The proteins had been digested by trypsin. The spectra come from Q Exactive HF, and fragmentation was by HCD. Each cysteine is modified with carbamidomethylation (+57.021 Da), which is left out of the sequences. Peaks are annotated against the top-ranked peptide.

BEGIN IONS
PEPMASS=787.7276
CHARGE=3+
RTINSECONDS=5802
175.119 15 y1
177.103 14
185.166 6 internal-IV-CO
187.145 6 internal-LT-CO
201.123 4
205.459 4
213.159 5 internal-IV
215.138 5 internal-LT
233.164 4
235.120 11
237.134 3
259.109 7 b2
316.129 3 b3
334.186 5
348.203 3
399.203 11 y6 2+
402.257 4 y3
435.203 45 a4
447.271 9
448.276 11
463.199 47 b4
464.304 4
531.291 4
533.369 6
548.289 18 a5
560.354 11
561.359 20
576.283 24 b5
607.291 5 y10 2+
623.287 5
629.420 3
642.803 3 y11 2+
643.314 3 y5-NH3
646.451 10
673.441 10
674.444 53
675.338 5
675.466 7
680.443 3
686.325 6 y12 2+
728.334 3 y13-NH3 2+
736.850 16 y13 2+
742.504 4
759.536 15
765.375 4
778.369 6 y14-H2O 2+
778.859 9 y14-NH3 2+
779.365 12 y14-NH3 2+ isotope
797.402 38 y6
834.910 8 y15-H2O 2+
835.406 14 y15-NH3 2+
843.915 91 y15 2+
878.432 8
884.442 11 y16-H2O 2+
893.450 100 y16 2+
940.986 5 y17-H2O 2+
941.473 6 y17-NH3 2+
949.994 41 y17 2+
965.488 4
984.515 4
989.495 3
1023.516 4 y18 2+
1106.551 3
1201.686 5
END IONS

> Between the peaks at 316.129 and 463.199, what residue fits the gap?
The spacing comes out at 147.070. That corresponds to phenylalanine (F), residue mass 147.068.

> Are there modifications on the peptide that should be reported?
The answer is yes: cyclisation to pyroglutamate on the N-terminus.

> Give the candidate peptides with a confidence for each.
{"[-17.0265]-QFGFIVLTTSAGIMDHEEARR": "99%"}

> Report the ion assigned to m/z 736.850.
It is y13 2+ at m/z 736.850: the last 13 residues (TSAGIMDHEEARR), charge 2+.

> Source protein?
Small ribosomal subunit protein uS8 (RPS15A, P62244), residues 98 to 118.

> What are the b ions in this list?
b2, b3, b4 and b5.

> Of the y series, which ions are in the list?
y1, y3, y6, y10, y11, y12, y13, y15, y16, y17 and y18.